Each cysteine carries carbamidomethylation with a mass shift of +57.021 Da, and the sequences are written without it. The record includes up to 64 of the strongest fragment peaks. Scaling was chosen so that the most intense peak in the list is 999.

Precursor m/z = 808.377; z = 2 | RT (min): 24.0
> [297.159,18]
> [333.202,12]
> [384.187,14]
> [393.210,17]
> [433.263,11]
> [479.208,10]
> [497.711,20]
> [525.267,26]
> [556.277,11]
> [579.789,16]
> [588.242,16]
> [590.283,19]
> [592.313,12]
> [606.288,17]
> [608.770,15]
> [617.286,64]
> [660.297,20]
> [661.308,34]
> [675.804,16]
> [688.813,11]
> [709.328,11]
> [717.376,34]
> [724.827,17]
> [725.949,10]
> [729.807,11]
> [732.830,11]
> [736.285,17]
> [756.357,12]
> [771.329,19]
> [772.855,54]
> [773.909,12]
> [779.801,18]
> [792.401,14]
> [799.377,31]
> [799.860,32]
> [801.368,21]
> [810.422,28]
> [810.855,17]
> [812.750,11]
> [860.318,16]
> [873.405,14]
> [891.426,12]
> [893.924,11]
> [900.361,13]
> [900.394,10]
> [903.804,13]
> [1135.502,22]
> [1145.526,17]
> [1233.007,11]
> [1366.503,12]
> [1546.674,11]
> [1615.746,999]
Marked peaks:
mz,ion
771.329,y5
1135.502,y8
660.297,y10++
688.813,y11++
772.855,y13++
297.159,b4
384.187,b5
717.376,b8
799.377,precursor-H2O++
799.860,precursor-NH3++
1615.746,precursor
Proposed peptide: APAGSPHVQWCYSR
Chance of being right: 0.90
Elemental formula: C71H102N22O20S
Explained intensity: 65%
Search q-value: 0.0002
From protein: Lectin-like protein BA14k (BruAb2_0497, P0C8N0)
Measured neutral mass: 1614.739 Da
Residues whose order the peaks leave open: P2-A3, H7-V8, W10-R14

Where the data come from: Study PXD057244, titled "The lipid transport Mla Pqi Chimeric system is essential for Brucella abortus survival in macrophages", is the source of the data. Sample source (organism): Brucella abortus. Sample conditions: material: cell lysate; extract: Strep-tag affinity pull-down of MpcA (MagStrep XT beads). The proteins underwent trypsin digestion. For these measurements the instrument was timsTOF Pro.